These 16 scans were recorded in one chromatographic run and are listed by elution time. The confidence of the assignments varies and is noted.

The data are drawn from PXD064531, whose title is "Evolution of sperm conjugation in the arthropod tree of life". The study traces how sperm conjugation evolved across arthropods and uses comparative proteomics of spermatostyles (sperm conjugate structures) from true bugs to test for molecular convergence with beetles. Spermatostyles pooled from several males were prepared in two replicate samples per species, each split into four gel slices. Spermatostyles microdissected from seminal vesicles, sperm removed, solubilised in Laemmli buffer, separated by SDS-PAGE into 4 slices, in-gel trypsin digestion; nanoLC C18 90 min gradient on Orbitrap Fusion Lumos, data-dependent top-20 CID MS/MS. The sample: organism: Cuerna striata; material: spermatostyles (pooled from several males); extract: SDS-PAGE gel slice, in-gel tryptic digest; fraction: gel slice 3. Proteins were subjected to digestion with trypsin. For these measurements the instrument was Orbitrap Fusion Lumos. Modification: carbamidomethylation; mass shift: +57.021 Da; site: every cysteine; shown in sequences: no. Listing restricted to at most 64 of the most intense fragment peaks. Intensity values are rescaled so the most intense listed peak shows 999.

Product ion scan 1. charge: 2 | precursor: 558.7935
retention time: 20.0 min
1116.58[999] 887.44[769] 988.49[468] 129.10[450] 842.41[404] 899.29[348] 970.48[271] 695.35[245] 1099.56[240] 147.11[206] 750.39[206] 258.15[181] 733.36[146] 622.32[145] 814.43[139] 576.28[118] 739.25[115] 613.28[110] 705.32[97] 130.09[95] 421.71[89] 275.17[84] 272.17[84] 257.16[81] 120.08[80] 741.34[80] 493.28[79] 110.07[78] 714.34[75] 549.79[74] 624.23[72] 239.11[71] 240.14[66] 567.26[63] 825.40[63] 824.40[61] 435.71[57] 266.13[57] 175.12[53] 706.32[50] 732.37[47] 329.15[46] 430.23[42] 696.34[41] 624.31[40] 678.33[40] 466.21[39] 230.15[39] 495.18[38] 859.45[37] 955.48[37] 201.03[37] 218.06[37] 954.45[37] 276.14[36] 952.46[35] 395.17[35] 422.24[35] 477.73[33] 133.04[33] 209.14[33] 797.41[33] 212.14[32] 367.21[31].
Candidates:
* KTHQEAFQK (0.99)
Mods: none | Calculated mass: 1115.5724 Da | Precursor error: +0.1 ppm | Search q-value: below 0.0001
Fragment ions:
- imm F, 120.08
- y1-H2O, 129.10
- y1-NH3, 130.09
- y1, 147.11
- b2-H2O, 212.14
- b2, 230.15
- int(TH), 239.11
- y2-H2O, 257.16
- y2-NH3, 258.15
- int(HQ), 266.13
- y2, 275.17
- int(FQ), 276.14
- int(QEA), 329.15
- b3, 367.21
- int(HQE), 395.17
- y3, 422.24
- y7-NH3²⁺, 435.71
- int(HQEA), 466.21
- y4, 493.28
- precursor-H2O²⁺, 549.79
- y5, 622.32
- b5, 624.31
- b6-NH3, 678.33
- b6, 695.35
- y6-H2O, 732.37
- y6-NH3, 733.36
- y6, 750.39
- a7, 814.43
- b7-H2O, 824.40
- b7-NH3, 825.40
- b7, 842.41
- y7, 887.44
- b8-H2O, 952.46
- b8, 970.48
- y8, 988.49
- precursor, 1116.58

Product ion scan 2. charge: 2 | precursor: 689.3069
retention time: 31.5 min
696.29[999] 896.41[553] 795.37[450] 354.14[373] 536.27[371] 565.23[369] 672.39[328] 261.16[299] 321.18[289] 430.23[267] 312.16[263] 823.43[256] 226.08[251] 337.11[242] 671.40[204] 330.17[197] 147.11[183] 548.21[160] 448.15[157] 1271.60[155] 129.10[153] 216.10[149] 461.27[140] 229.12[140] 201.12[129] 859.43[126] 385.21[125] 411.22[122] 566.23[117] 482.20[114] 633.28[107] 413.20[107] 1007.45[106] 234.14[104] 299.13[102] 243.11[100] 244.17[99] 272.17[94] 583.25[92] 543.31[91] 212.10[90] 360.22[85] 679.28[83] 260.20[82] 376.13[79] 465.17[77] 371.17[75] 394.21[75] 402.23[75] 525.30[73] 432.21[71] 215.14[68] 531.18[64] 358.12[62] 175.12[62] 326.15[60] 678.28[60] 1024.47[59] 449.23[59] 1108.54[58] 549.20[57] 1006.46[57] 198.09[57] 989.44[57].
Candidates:
* [Gln->pyro-Glu]-QNQQTVCSQSSK (0.99)
Mods: cyclisation to pyroglutamate on the N-terminus | Calculated mass: 1376.5990 Da | Precursor error: +0.1 ppm | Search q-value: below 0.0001
Fragment ions:
- y1-H2O, 129.10
- y1, 147.11
- a2, 198.09
- int(TV), 201.12
- int(SQ), 216.10
- b2, 226.08
- y2, 234.14
- int(NQ), 243.11
- y3, 321.18
- a3, 326.15
- b3-NH3, 337.11
- b3, 354.14
- int(CSQ-H2O), 358.12
- int(NQQ), 371.17
- int(CSQ), 376.13
- y4-NH3, 432.21
- y4, 449.23
- b4-NH3, 465.17
- b4, 482.20
- y5, 536.27
- b5-H2O, 565.23
- b5, 583.25
- y6-H2O, 678.28
- y6-NH3, 679.28
- y6, 696.29
- y7, 795.37
- y8, 896.41
- y9-H2O, 1006.46
- y9-NH3, 1007.45
- y9, 1024.47

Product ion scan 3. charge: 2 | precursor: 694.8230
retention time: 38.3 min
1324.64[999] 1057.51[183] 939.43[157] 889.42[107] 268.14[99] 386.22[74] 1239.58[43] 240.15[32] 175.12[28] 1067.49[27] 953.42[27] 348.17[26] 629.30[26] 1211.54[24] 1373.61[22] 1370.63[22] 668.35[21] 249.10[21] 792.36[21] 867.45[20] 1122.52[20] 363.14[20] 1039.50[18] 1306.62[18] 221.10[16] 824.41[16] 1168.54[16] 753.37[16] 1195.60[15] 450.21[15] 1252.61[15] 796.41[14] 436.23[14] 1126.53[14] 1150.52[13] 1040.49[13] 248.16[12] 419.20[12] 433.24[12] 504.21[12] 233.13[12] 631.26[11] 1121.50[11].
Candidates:
* [Gln->pyro-Glu]-QRPAPYGADQM[Oxidation]R (0.99)
Mods: cyclisation to pyroglutamate on the N-terminus and oxidation on M11 | Calculated mass: 1387.6303 Da | Precursor error: +0.8 ppm | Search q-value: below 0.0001
Fragment ions:
- y1, 175.12
- a2, 240.15
- b2, 268.14
- b3-NH3, 348.17
- y3-CH4SO, 386.22
- b4-NH3, 419.20
- b4, 436.23
- y3, 450.21
- int(PYGAD), 504.21
- y6-CH4SO, 629.30
- b7, 753.37
- y7-CH4SO, 792.36
- a8, 796.41
- b8, 824.41
- y8-CH4SO, 889.42
- b9, 939.43
- y8, 953.42
- a10, 1039.50
- y10-CH4SO, 1057.51
- b10, 1067.49
- y10, 1121.50
- b11-CH4SO, 1150.52

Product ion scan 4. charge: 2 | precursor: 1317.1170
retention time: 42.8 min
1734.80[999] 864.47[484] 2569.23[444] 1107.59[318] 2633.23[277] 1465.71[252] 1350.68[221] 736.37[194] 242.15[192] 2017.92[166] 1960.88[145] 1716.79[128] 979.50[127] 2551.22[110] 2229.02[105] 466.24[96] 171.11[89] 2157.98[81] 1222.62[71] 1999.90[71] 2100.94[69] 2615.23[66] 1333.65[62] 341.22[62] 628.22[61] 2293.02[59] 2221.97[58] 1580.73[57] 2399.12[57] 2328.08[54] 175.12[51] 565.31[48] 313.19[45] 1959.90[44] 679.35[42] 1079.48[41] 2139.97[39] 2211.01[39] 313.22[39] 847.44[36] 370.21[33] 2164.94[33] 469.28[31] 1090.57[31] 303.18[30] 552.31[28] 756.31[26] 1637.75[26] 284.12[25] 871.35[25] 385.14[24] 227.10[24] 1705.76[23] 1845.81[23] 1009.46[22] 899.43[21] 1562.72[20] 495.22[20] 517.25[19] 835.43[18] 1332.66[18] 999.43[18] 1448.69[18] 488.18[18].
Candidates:
* AVAVAGM[Oxidation]GPEPGDDQDKDKGNVYQR (0.99)
Mods: oxidation on M7 | Calculated mass: 2632.2187 Da | Precursor error: +0.3 ppm | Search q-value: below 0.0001
Fragment ions:
- b2, 171.11
- y1, 175.12
- int(PE), 227.10
- b3, 242.15
- int(GPE), 284.12
- y2, 303.18
- a4, 313.22
- b4, 341.22
- int(PGDD), 385.14
- y3, 466.24
- b6, 469.28
- b7-CH4SO, 552.31
- y4, 565.31
- int(PGDDQD), 628.22
- y5, 679.35
- y6, 736.37
- b10-CH4SO, 835.43
- y7-NH3, 847.44
- y7, 864.47
- b10, 899.43
- y8, 979.50
- y18²⁺, 1009.46
- y9-NH3, 1090.57
- y9, 1107.59
- y10, 1222.62
- y11-H2O, 1332.66
- y11-NH3, 1333.65
- y11, 1350.68
- y12-NH3, 1448.69
- y12, 1465.71
- y13-H2O, 1562.72
- y13, 1580.73
- y14, 1637.75
- b18-CH4SO, 1705.76
- y15-H2O, 1716.79
- y15, 1734.80
- y17, 1960.88
- y18-H2O, 1999.90
- y18, 2017.92
- y20-CH4SO, 2157.98
- y19, 2164.94
- y20, 2221.97
- y21-CH4SO, 2229.02
- y21, 2293.02
- y22-CH4SO, 2328.08
- y23-CH4SO, 2399.12
- precursor, 2633.23

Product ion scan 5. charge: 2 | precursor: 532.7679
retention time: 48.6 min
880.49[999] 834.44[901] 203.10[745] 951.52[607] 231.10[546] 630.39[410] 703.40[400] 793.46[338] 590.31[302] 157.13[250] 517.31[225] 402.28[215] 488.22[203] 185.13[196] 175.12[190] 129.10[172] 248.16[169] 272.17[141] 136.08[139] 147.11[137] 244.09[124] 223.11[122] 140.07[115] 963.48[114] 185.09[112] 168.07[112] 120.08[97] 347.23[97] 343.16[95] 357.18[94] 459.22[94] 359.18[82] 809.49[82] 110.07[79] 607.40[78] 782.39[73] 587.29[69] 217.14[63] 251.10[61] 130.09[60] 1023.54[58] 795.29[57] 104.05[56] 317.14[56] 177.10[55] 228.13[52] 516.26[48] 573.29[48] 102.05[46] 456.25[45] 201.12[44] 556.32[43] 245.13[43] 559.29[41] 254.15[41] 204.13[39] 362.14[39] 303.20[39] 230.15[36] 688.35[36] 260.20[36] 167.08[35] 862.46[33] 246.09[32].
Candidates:
* TEMLNEVTK (0.99)
Mods: none | Calculated mass: 1063.5220 Da | Precursor error: -0.7 ppm | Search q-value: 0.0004
Fragment ions:
- imm M, 104.05
- y1-H2O, 129.10
- y1-NH3, 130.09
- y1, 147.11
- a2, 203.10
- y2-H2O, 230.15
- b2, 231.10
- y2, 248.16
- int(NEV), 343.16
- y3, 347.23
- int(LNE), 357.18
- int(MLN), 359.18
- b3, 362.14
- int(LNEV), 456.25
- int(EMLN), 488.22
- y5-NH3, 573.29
- y5, 590.31
- y6, 703.40
- y7, 834.44
- y8, 963.48
Looks chimeric with: LASYLDKVR, charge 2, m/z 532.81; its peaks: y1 175.12, b2 185.13, y3 402.28, y4 517.31, y5 630.39, y6 793.46, y7 880.49, y8 951.52

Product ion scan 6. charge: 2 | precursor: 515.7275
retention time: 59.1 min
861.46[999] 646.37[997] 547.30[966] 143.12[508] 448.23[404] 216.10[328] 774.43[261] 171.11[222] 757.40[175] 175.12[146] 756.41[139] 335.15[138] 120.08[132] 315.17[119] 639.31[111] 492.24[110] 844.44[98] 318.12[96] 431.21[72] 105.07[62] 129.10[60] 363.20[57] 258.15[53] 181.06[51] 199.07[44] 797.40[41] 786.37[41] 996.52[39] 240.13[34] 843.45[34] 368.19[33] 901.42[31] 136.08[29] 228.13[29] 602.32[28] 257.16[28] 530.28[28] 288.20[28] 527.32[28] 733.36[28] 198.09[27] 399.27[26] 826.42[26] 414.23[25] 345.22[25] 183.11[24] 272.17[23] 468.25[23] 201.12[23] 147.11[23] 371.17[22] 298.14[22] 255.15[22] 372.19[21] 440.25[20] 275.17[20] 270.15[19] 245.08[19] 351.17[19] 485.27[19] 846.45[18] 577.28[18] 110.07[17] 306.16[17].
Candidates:
* EDFFESTR (0.90)
Mods: none | Calculated mass: 1029.4403 Da | Precursor error: +0.1 ppm | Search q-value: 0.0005
Fragment ions:
- imm F, 120.08
- y1, 175.12
- b2, 245.08
- y3, 363.20
- y4, 492.24
- y5, 639.31
- y6, 786.37
Looks chimeric with: GISQVVLCR, charge 2, m/z 516.29; its peaks: b2 171.11, b3 258.15, y2 335.15, y3 448.23, b5 485.27, y4 547.30, y5 646.37, y6 774.43, y7 861.46

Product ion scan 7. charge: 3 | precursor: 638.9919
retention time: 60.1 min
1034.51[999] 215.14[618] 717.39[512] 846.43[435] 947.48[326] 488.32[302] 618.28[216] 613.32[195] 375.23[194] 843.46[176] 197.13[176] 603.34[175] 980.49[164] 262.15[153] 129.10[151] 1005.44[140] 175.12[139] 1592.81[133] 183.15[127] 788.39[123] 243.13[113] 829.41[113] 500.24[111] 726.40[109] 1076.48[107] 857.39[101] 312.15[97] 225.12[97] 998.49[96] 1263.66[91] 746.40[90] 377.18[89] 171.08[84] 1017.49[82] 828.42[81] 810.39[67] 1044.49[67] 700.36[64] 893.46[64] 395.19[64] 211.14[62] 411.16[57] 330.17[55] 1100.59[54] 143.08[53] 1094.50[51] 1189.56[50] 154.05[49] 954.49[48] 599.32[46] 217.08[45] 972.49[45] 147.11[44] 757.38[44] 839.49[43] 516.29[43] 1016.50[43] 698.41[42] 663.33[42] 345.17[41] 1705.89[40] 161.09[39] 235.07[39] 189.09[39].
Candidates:
* HPQHLILAGCGLGEEAGR (0.90)
Mods: only the fixed ones | Calculated mass: 1913.9530 Da | Precursor error: +0.4 ppm | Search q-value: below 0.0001
Fragment ions:
- y1, 175.12
- b3-H2O, 345.17
- b4, 500.24
- b5, 613.32
- y6, 618.28
- a6, 698.41
- b6, 726.40
- y8, 788.39
- b7, 839.49
- y10, 1005.44
- y11, 1076.48
- y12, 1189.56
Looks chimeric with: ELSTENDILSR, charge 2, m/z 638.82; its peaks: b2 243.13, y2 262.15, b3 330.17, y3 375.23, y4 488.32, y5 603.34, y6 717.39, y7 846.43, y8 947.48, y9 1034.51

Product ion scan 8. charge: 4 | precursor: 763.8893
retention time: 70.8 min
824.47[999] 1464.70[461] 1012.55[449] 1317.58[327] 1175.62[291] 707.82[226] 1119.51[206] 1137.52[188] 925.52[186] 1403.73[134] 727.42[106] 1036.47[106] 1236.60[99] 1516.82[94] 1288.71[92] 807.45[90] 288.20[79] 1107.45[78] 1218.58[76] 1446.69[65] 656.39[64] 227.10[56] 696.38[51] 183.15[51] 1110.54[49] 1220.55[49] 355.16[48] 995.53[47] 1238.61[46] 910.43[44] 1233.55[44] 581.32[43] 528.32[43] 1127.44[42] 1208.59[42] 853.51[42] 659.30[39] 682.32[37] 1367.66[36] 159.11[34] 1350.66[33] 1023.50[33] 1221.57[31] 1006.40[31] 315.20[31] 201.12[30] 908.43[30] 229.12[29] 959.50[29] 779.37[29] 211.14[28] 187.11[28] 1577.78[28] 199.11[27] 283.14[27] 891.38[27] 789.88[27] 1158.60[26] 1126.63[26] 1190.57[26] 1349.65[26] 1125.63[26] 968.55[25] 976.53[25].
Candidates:
* VSNPEQSLSHEQTVLDLYSTPAQQRPK (0.90)
Mods: none | Calculated mass: 3051.5261 Da | Precursor error: +0.6 ppm | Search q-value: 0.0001
Fragment ions:
- a2, 159.11
- b2, 187.11
- int(TP), 199.11
- int(SL), 201.12
- int(PE), 227.10
- int(LD), 229.12
- b3-H2O, 283.14
- int(PEQ), 355.16
- y4, 528.32
- int(PAQQR), 581.32
- y5, 656.39
- y6, 727.42
- y7-NH3, 807.45
- y7, 824.47
- y8, 925.52
- y9-NH3, 995.53
- y9, 1012.55
- y10-NH3, 1158.60
- y10, 1175.62
- b22-NH3²⁺, 1190.57
- y11, 1288.71
- y12, 1403.73
- y13, 1516.82
Looks chimeric with: LPPLTDEDEDDLR, charge 2, m/z 764.36; its peaks: b2 211.14, y2 288.20, y7 891.38, y8 1006.40, y9 1107.45, y11 1317.58

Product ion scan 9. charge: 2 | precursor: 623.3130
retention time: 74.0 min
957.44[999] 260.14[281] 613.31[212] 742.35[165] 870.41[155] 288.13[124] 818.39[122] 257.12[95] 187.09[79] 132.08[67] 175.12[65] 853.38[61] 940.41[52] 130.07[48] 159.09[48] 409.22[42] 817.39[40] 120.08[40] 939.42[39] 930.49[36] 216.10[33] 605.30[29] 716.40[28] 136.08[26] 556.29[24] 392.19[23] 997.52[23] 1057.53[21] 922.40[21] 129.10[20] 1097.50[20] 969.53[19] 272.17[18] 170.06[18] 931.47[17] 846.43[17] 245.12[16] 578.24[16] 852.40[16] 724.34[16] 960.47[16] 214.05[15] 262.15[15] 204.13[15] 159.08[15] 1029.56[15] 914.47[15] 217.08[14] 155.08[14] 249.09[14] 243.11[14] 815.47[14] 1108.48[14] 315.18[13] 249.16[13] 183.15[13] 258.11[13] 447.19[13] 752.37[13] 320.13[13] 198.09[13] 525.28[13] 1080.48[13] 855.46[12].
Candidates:
* TM[Oxidation]AAYLFEVGK (0.90)
Mods: oxidation on M2 | Calculated mass: 1244.6111 Da | Precursor error: +0.3 ppm | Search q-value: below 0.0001
Fragment ions:
- imm F, 120.08
- y1-H2O, 129.10
- imm Y, 136.08
- y2, 204.13
- b2, 249.09
- b3, 320.13
- y7, 855.46

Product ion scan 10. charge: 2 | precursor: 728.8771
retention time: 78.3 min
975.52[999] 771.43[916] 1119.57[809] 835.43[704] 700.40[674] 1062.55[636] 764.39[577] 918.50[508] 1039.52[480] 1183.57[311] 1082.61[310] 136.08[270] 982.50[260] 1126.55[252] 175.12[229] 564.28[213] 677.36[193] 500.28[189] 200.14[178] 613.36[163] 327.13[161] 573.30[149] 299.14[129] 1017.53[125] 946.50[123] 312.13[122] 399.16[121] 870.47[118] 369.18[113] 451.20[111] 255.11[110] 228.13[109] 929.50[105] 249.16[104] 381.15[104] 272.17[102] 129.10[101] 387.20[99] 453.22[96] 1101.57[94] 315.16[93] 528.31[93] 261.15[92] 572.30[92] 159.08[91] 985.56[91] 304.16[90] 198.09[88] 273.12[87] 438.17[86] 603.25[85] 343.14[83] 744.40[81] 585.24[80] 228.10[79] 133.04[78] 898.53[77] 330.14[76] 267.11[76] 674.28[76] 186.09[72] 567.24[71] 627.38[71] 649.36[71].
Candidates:
* VDCPSSAIIEIPR (0.90)
Mods: only the fixed ones | Calculated mass: 1455.7392 Da | Precursor error: +0.3 ppm | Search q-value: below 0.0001
Fragment ions:
- imm C(cam), 133.04
- y1, 175.12
- y2, 272.17
- y5, 627.38
- y8, 898.53
- y9, 985.56
- y10, 1082.61

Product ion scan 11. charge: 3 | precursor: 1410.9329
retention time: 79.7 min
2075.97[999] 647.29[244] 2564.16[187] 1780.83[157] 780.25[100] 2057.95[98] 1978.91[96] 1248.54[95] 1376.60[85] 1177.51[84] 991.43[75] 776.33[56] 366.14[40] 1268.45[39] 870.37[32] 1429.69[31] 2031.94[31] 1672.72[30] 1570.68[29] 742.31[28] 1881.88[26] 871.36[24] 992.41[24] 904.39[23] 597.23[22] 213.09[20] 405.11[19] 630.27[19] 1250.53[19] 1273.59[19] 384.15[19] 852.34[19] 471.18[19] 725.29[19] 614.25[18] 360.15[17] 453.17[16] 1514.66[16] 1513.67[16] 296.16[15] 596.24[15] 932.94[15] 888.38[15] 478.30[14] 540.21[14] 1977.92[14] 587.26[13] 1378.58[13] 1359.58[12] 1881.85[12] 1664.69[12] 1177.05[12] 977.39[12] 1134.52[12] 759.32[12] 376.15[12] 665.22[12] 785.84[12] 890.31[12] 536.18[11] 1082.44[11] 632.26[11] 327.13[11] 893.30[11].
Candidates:
* QGGTGSSGQQPDYCEDPDFEPPTPLGHQAWSQEPGGTCR (0.90)
Mods: only the fixed ones | Calculated mass: 4229.7716 Da | Precursor error: +1.3 ppm | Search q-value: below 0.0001
Fragment ions:
- int(PD), 213.09
- int(PPT), 296.16
- b4-NH3, 327.13
- int(PDF), 360.15
- int(PDY), 376.15
- b5-NH3, 384.15
- int(CED), 405.11
- b6-NH3, 471.18
- int(PDYC), 536.18
- b8-H2O, 614.25
- y6-NH3, 630.27
- b8, 632.26
- y6, 647.29
- int(PDYCE), 665.22
- b9-H2O, 742.31
- y7-NH3, 759.32
- y7, 776.33
- int(PDYCED), 780.25
- y14²⁺, 785.84
- b10-H2O, 870.37
- b10-NH3, 871.36
- b10, 888.38
- y8, 904.39
- y17-NH3²⁺, 932.94
- y9, 991.43
- b12-H2O, 1082.44
- y10, 1177.51
- y11, 1248.54
- y23-H2O²⁺, 1273.59
- y12-NH3, 1359.58
- y12, 1376.60
- y13, 1513.67
- y14, 1570.68
- y16, 1780.83
- y17, 1881.85
- y18, 1978.91
- y19-H2O, 2057.95
- y19, 2075.97
- y23, 2564.16

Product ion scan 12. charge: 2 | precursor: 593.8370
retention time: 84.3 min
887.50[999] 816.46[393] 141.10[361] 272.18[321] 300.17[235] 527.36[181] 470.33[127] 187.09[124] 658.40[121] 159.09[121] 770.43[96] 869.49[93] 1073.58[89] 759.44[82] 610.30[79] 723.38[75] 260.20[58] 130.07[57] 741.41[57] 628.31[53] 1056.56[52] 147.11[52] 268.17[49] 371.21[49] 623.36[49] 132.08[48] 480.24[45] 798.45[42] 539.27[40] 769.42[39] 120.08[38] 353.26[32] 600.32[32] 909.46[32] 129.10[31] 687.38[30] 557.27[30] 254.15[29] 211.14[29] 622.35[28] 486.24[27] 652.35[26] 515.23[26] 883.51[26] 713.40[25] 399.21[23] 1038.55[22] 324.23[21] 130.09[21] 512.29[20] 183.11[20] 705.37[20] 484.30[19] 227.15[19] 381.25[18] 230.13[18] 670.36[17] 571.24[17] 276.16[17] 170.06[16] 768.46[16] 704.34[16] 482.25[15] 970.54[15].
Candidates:
* LWAGTMGPLIK (0.99)
Mods: none | Calculated mass: 1185.6580 Da | Precursor error: +1.2 ppm | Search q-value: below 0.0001
Fragment ions:
- y1-H2O, 129.10
- y1-NH3, 130.09
- y1, 147.11
- imm W, 159.09
- int(PL), 211.14
- y2, 260.20
- int(GPL), 268.17
- a2, 272.18
- b2, 300.17
- int(PLI), 324.23
- b3, 371.21
- int(GPLI), 381.25
- int(MGPL), 399.21
- y4, 470.33
- y5, 527.36
- y6, 658.40
- y7, 759.44
- y8-H2O, 798.45
- y8, 816.46
- y9-H2O, 869.49
- y9, 887.50
- b9-H2O, 909.46
- y10-NH3, 1056.56
- y10, 1073.58

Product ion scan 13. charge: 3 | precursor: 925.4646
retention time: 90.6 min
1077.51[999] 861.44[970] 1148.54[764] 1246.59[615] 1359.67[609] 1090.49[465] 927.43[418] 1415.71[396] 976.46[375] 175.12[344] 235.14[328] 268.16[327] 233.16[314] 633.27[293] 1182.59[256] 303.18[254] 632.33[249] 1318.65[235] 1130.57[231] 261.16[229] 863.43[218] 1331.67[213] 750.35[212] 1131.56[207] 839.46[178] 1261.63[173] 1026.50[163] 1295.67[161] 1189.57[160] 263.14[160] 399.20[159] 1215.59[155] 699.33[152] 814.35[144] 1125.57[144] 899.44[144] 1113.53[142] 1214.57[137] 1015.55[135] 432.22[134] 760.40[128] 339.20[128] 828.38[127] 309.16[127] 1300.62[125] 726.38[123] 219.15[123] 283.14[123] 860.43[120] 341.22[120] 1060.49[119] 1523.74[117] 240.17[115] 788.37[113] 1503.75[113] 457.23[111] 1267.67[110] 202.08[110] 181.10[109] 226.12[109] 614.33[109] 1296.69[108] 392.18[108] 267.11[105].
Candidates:
* VFEM[Oxidation]GPHLYVGLPGLATDTQTVEQR (0.99)
Mods: oxidation on M4 | Calculated mass: 2773.3745 Da | Precursor error: -0.9 ppm | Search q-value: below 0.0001
Fragment ions:
- y1, 175.12
- a2, 219.15
- int(YV-CO), 235.14
- int(YV), 263.14
- int(GLP), 268.16
- y2, 303.18
- int(PGLA), 339.20
- y3, 432.22
- y5-H2O, 614.33
- y5, 632.33
- b7-CH4SO, 750.35
- y6, 760.40
- b7, 814.35
- y7, 861.44
- b8-CH4SO, 863.43
- a8, 899.44
- b8, 927.43
- y8, 976.46
- b9-CH4SO, 1026.50
- y9-NH3, 1060.49
- y9, 1077.51
- b9, 1090.49
- b21-H2O²⁺, 1113.53
- b10-CH4SO, 1125.57
- y10, 1148.54
- b11-CH4SO, 1182.59
- b10, 1189.57
- b11, 1246.59
- y11, 1261.63
- b12-CH4SO, 1295.67
- b24²⁺, 1300.62
- y12, 1318.65
- a12, 1331.67
- b12, 1359.67
- y13, 1415.71

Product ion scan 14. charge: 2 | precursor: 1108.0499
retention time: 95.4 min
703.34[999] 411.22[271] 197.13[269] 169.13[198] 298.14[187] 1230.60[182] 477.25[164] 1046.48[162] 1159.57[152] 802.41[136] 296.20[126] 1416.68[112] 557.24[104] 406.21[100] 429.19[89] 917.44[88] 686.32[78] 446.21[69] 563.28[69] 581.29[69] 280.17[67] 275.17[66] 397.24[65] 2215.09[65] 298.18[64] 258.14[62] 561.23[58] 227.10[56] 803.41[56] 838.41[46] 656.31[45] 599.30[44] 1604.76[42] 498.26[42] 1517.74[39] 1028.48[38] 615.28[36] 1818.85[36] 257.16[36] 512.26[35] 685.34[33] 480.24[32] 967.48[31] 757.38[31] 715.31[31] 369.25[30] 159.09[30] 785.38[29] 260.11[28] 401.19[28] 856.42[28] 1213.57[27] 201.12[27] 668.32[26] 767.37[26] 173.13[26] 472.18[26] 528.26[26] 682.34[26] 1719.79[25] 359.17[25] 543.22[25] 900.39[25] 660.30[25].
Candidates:
* VTPVVDSTWAIEDVPEAMQK (0.99)
Mods: none | Calculated mass: 2214.0878 Da | Precursor error: -1.2 ppm | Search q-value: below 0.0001
Fragment ions:
- imm W, 159.09
- int(PV-CO), 169.13
- a2, 173.13
- int(PV), 197.13
- b2, 201.12
- int(PE), 227.10
- y2-H2O, 257.16
- y2-NH3, 258.14
- int(MQ), 260.11
- y2, 275.17
- b3-H2O, 280.17
- int(PVV), 296.20
- int(PEA), 298.14
- b3, 298.18
- int(TWA), 359.17
- a4, 369.25
- b4, 397.24
- y3, 406.21
- int(PVVD), 411.22
- int(STWA), 446.21
- y4, 477.25
- int(PVVDS), 498.26
- int(PEAMQ), 557.24
- int(PVVDST), 599.30
- y6-H2O, 685.34
- y6-NH3, 686.32
- y6, 703.34
- y7, 802.41
- y8, 917.44
- y9-H2O, 1028.48
- y9, 1046.48
- y10, 1159.57
- y11-NH3, 1213.57
- y11, 1230.60
- y12, 1416.68
- y13, 1517.74
- y14, 1604.76
- y15, 1719.79
- y16, 1818.85
- precursor, 2215.09

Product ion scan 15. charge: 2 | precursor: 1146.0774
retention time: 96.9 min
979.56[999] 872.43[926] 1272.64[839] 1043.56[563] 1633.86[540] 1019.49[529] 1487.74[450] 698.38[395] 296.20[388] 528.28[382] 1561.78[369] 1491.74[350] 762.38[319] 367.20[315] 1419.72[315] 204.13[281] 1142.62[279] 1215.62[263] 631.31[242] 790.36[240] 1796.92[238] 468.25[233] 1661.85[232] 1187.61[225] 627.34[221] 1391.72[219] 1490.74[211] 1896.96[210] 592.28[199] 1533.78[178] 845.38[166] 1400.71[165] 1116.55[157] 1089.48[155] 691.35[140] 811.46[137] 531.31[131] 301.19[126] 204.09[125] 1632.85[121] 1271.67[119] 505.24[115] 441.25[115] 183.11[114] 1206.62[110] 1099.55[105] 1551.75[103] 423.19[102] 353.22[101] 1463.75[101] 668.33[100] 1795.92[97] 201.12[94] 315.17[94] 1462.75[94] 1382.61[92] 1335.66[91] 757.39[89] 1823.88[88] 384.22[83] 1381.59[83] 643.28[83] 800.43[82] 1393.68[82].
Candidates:
* FGVARPEDFPVGFAAVYTYGK (0.99)
Mods: none | Calculated mass: 2290.1423 Da | Precursor error: -0.9 ppm | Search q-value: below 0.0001
Fragment ions:
- y2, 204.13
- y3, 367.20
- y4, 468.25
- b5, 531.31
- y5, 631.31
- b7, 757.39
- b8, 872.43
- b9, 1019.49
- b10, 1116.55
- b11, 1215.62
- b12, 1272.64
- a13, 1391.72
- b13, 1419.72
- a14, 1462.75
- a14 iso1, 1463.75
- b14, 1490.74
- b14 iso1, 1491.74
- a15, 1533.78
- b15, 1561.78
Looks chimeric with: VTLLSNLSEEYPAIAVSGM[Oxidation]GPK, charge 2, m/z 1146.59; its peaks: b2 201.12, y3 301.19, y5 505.24, y6 592.28, y7 691.35, y8 762.38, y11 1043.56, y12 1206.62, y13 1335.66

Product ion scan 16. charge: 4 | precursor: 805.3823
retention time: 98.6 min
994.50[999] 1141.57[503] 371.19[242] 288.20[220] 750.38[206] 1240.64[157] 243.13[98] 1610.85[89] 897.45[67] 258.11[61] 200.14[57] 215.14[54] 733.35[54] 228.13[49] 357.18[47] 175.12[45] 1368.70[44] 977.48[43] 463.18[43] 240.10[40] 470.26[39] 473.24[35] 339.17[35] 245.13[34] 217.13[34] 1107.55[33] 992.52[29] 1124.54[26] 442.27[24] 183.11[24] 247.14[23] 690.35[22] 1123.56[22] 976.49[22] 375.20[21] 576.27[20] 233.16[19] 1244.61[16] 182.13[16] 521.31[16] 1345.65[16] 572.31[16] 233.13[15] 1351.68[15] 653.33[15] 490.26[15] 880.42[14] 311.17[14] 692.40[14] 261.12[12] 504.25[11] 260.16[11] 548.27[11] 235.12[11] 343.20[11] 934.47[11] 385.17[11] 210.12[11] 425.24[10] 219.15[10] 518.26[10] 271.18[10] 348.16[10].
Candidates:
* DDPHYTFQTINLLDAETHDGQDVTVFAR (0.60)
Fragment ions:
- y1, 175.12
- y6, 692.40
- y9, 992.52
- y10, 1107.55
- y11, 1244.61
- y12, 1345.65
Looks chimeric with: IEQVFPFPYSDLR, charge 2, m/z 805.91; its peaks: b2 243.13, y2 288.20, b3 371.19, b4 470.26, y4 490.26, y5 653.33, y6 750.38, y7 897.45, y8 994.50, y9 1141.57, y10 1240.64, y11 1368.70